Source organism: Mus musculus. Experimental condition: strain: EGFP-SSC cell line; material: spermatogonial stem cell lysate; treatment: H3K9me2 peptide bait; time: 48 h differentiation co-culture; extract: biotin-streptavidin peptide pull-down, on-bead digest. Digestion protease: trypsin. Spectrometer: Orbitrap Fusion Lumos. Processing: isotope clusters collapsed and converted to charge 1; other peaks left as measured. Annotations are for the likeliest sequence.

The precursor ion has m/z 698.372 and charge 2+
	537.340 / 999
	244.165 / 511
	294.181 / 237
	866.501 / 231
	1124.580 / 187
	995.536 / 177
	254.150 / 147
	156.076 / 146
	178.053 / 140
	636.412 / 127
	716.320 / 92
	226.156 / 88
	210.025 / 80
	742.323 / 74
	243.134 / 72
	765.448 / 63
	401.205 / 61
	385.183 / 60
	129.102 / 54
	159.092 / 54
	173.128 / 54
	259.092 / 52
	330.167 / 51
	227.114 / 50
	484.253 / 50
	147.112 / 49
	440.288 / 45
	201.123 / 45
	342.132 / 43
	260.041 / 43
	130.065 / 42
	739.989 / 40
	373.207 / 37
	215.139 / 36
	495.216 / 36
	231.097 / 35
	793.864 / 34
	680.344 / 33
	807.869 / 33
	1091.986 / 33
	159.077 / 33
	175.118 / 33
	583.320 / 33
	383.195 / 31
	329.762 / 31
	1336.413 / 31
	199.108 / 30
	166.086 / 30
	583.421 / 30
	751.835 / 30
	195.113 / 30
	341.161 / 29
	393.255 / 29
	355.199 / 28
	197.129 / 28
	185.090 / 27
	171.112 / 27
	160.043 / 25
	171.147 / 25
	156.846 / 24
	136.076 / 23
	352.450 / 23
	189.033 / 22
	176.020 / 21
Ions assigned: 537.340 y5; 244.165 y2; 294.181 int(VPP); 866.501 y8; 1124.580 y10; 995.536 y9; 254.150 b3-H2O; 636.412 y6; 226.156 y2-H2O; 742.323 b7-H2O; 243.134 int(IE); 765.448 y7; 401.205 b4; 129.102 y1-H2O; 173.128 int(SI-CO); 259.092 int(EE); 330.167 int(SIE); 147.112 y1; 440.288 y4; 201.123 int(SI); 373.207 a4; 215.139 int(IE-CO); 231.097 int(ET); 159.077 b2; 383.195 b4-H2O; 195.113 int(PP); 197.129 int(VP)
Candidates:
  ASIEETEVPPVPK - high
Share of listed intensity explained: 69%
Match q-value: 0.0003
Order not shown by the fragments: A1-S2, P10-V11